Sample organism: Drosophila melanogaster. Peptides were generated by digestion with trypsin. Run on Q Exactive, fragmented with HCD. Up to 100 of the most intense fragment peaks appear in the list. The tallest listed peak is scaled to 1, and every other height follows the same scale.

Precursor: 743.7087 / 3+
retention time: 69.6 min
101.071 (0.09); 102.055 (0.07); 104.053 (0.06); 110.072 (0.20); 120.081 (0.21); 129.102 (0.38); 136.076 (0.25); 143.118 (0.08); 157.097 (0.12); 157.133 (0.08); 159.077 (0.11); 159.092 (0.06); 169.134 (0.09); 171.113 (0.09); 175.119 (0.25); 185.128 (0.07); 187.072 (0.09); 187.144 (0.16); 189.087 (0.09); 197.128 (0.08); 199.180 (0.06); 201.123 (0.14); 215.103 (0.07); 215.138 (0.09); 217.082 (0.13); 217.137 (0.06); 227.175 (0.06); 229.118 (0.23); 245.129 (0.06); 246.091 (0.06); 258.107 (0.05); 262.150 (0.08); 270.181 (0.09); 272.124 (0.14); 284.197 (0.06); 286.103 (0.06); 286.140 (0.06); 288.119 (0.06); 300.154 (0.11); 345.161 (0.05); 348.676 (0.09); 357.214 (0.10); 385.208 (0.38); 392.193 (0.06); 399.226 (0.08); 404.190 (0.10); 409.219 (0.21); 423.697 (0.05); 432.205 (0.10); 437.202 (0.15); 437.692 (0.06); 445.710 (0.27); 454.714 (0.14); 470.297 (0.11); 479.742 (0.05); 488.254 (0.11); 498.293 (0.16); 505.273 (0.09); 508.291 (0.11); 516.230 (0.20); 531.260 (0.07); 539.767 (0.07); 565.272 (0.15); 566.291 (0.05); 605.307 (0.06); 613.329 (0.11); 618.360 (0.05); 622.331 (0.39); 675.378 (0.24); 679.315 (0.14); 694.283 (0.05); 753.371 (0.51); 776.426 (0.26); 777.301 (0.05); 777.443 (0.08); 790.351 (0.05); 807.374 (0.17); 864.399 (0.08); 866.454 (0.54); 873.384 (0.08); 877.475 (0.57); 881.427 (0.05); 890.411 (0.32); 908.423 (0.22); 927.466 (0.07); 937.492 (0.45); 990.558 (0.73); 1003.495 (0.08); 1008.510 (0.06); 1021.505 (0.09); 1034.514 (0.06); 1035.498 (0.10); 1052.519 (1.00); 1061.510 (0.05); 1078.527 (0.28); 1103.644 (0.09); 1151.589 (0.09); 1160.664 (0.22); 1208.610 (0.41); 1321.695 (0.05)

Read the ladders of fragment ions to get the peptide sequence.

Neutral mass 2228.104 Da (precursor m/z 743.7087, 3+).

y series, read from the C-terminus, starting from water plus a proton (19.018):
y1 175.119: +156.101 = R
y2 262.150: +87.031 = S
y3 409.219: +147.069 = F
y4 508.291: +99.072 = V
y5 622.331: +114.040 = N
y6 753.371: +131.040 = M
y7 866.454: +113.083 = L/I
y8 937.492: +71.038 = A
y9 1052.519: +115.027 = a mass that would fit D
y10 1151.589: +99.070 = V
y11 1208.610: +57.021 = G
y12 1321.695: +113.085 = L/I
Taking the last y ion from MH+ leaves 907.42 = a gap (residues unknown)

b series, reading in from the N-terminus, initial value a proton (1.007):
b2 185.128: +184.121 = a gap that may be A + L/I (this step gives no order)
b3 300.154: +115.026 = D
b5 565.272: +265.118 = a gap that may be H + Q (this step gives no order)
b6 679.315: +114.043 = N
b7 807.374: +128.059 = Q
b8 908.423: +101.049 = T
b9 1021.505: +113.082 = L/I
b10 1078.527: +57.022 = G

These steps get as far as <gap 184.121>D<gap 265.118>NQTLGV<gap 115.027>ALMNVFSR, leaving the gaps open. I and L are not distinguished.

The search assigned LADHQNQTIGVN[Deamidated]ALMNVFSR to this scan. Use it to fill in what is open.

Gap 184.121 -> LA (184.121)
Gap 265.118 -> HQ (265.117)
Gap 115.027 -> N[Deamidated] (115.027)
Whole peptide: calculated 2228.101 Da, measured 2228.104.

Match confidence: 99%
Assigned peaks: 101.071: imm(Q) | 104.053: imm(M) | 110.072: imm(H) | 120.081: imm(F) | 129.102: GV-CO internal | 143.118: IG-CO internal | 157.097: GV internal | 157.133: a2+ | 159.077: AD-CO internal | 171.113: IG internal | 175.119: y1+ | 185.128: b2+ | 187.072: AD internal | 187.144: TI-CO internal | 197.128: TI-H2O internal | 215.103: VN[Deamidated] internal | 215.138: TI internal | 246.091: MN internal | 262.150: y2+ | 270.181: IGV internal | 272.124: GVN[Deamidated] internal | 286.140: VN[Deamidated]A internal | 300.154: b3+ | 345.161: MNV internal | 385.208: IGVN[Deamidated] internal | 392.193: y3-NH3+ | 399.226: VN[Deamidated]AL internal | 404.190: b7++ | 409.219: y3+ | 445.710: b8-H2O++ | 454.714: b8++ | 508.291: y4+ | 539.767: b10++ | 565.272: b5+ | 605.307: y5-NH3+ | 622.331: y5+ | 679.315: b6+ | 753.371: y6+ | 790.351: b7-NH3+ | 807.374: b7+ | 866.454: y7+ | 890.411: b8-H2O+ | 908.423: b8+ | 937.492: y8+ | 1003.495: b9-H2O+ | 1021.505: b9+ | 1034.514: y9-H2O+ | 1035.498: y9-NH3+ | 1052.519: y9+ | 1061.510: b10-NH3+ | 1078.527: b10+ | 1151.589: y10+ | 1208.610: y11+ | 1321.695: y12+